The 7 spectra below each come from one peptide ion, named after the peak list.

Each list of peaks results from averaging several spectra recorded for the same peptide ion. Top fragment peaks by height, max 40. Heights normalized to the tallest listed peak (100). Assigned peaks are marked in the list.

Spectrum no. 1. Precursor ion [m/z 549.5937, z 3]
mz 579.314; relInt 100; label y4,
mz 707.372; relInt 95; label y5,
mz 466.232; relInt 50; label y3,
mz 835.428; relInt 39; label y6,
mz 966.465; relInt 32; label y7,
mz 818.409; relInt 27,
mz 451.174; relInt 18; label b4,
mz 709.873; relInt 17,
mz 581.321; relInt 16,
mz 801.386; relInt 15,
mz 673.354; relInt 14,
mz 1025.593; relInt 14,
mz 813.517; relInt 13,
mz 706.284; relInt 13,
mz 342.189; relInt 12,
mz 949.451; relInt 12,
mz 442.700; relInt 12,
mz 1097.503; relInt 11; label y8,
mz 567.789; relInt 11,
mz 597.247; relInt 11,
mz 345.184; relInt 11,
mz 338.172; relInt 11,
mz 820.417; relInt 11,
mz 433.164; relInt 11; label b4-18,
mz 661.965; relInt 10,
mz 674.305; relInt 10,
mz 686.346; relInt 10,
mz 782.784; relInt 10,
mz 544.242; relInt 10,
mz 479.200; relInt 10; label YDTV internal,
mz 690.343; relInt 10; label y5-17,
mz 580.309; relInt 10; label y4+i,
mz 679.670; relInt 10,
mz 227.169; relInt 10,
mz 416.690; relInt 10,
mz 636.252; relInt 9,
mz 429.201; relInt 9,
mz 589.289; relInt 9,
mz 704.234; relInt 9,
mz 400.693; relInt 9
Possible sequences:
1) AYDTVMMQQLQYR (prob. 0.99)

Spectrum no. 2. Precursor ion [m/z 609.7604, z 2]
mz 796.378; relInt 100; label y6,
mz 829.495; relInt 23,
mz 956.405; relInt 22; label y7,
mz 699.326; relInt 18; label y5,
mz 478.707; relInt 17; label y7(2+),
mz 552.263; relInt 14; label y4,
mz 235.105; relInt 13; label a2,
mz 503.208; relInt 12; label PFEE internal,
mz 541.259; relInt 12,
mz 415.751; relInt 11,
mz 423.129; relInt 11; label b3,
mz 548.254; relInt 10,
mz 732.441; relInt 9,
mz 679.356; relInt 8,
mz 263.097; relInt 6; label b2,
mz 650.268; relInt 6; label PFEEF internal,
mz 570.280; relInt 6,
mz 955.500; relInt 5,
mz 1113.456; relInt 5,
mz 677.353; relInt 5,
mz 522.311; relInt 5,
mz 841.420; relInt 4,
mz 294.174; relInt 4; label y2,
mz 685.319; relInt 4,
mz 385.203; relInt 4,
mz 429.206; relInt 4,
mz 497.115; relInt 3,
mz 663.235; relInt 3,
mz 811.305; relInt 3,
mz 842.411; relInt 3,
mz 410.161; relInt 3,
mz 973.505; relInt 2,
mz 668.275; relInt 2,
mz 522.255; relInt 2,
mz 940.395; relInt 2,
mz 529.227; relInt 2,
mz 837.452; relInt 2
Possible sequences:
1) DFC(cam)PFEEFK (prob. 0.99)

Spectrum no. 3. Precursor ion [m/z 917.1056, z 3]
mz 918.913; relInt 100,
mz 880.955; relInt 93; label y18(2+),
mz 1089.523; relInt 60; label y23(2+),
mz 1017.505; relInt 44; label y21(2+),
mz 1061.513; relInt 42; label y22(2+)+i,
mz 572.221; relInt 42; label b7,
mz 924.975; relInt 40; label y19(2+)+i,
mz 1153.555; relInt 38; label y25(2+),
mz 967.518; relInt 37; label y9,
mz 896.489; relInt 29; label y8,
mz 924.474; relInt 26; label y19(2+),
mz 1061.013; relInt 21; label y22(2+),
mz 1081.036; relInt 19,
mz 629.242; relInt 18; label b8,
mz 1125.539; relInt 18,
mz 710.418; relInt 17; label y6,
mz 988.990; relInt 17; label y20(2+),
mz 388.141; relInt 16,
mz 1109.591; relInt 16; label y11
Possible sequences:
1) (ac)-ASGGEGAGSGESPPAASVEAAAGEATLHIR (prob. 0.90)

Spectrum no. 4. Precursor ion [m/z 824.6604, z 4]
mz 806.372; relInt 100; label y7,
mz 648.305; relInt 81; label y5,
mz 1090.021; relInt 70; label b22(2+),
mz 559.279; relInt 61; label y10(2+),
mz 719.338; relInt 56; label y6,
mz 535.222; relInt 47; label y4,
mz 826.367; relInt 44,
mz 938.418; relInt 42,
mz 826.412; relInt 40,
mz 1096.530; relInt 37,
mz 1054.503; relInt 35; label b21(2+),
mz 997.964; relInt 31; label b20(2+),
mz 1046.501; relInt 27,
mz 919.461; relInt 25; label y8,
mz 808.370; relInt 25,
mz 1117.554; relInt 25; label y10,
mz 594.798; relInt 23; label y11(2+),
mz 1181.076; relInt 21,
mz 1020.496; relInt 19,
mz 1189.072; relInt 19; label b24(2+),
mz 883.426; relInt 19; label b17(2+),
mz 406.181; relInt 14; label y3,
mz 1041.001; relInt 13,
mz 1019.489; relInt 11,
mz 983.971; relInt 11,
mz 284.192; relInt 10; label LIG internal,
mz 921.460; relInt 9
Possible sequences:
1) AAADTLC(cam)VFATHSGHLIGDGIAPTISALEAC(cam)R (prob. 0.90)

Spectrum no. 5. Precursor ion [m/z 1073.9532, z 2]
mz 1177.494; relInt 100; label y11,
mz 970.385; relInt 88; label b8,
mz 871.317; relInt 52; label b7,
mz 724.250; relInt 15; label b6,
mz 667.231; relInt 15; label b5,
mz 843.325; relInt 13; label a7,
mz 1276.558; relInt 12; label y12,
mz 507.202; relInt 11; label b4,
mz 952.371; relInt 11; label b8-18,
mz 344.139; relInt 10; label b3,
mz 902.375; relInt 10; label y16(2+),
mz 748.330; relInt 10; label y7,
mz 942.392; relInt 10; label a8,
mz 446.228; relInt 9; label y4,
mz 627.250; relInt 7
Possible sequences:
1) DDIYC(cam)GFVPC(cam)TAC(cam)AAAAER (prob. 0.90)

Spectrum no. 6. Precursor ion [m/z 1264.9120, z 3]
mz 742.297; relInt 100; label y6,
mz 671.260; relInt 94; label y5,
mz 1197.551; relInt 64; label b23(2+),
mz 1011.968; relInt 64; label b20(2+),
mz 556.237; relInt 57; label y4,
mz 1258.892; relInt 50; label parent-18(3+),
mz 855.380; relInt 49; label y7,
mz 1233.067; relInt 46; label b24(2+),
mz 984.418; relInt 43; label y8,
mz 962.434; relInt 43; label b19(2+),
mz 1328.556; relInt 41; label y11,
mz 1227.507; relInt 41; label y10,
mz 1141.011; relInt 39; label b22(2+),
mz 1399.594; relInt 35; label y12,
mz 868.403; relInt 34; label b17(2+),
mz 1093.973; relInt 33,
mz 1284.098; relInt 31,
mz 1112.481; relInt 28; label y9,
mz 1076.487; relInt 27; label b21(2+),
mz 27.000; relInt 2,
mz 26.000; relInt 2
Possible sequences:
1) AVLETAAQAHGEDNSIQGMVEELATDQELADDYMK (prob. 0.90)

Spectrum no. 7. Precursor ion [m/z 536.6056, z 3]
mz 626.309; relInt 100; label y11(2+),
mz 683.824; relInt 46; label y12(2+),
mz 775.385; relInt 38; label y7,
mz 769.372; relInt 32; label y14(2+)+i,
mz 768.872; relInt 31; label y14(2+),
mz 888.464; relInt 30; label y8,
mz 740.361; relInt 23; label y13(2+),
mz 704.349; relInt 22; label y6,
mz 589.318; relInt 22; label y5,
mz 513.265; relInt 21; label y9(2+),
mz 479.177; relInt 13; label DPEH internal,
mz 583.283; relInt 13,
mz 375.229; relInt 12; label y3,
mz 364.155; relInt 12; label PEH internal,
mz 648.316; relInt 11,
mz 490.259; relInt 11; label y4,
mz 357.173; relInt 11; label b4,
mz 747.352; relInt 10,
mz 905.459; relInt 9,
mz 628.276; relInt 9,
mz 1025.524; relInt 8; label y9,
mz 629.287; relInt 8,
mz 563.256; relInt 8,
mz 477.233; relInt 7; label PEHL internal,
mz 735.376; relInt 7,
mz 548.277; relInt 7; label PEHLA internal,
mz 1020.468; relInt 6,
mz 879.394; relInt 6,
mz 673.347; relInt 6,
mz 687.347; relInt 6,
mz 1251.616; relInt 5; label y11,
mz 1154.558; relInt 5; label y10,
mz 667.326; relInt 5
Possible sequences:
1) AGLDPEHLADVDLSR (prob. 0.99)

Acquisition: Origin (species): Zea mays. Note that fragmentation was by CID.